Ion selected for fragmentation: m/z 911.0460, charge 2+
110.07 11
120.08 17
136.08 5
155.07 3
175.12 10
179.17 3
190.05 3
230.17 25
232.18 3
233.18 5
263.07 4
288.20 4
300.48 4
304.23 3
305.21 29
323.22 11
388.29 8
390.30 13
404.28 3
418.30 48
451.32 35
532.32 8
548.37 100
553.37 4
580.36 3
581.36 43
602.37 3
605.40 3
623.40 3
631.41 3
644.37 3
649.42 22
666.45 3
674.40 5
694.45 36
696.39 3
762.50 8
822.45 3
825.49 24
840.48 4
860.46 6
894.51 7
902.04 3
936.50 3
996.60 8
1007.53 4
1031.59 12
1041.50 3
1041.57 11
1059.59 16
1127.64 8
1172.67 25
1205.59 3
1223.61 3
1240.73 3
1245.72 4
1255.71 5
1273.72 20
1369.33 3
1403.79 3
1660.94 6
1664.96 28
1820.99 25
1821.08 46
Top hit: [+304.2071]-LYIMSFLTPK[+304.2071] (almost certain, 99%)
Precursor mass error: +0.4 ppm
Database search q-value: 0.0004
Observed mass: 1820.077 Da
Annotation: y1 at 451.32, y2 at 548.37, y3 at 649.42, y4 at 762.50, y6 at 996.60, y7 at 1127.64, y8 at 1240.73, y9 at 1403.79, b1 at 418.30, b2 at 581.36, b3 at 694.45, b4 at 825.49, b6 at 1059.59, b7 at 1172.67, b8 at 1273.72, y3-H2O at 631.41, b5-H2O at 894.51, b6-H2O at 1041.57, b8-H2O at 1255.71, a1 at 390.30, a2 at 553.37, a3 at 666.45, a6 at 1031.59, a8 at 1245.72, prec-H2O++ at 902.04, prec at 1821.08, imm F at 120.08, imm Y at 136.08, cleaved tag at 305.21

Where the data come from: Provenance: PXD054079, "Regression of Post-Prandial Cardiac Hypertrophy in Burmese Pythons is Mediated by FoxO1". The biological source of the sample is Python bivittatus. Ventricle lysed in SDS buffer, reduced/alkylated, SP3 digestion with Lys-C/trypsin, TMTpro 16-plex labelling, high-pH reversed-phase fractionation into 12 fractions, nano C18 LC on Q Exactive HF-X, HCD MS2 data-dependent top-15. The digestion used trypsin. Source instrument: Q Exactive HF-X. The peak lists were processed by MaxQuant, which moves fragments of known charge to their 1+ m/z.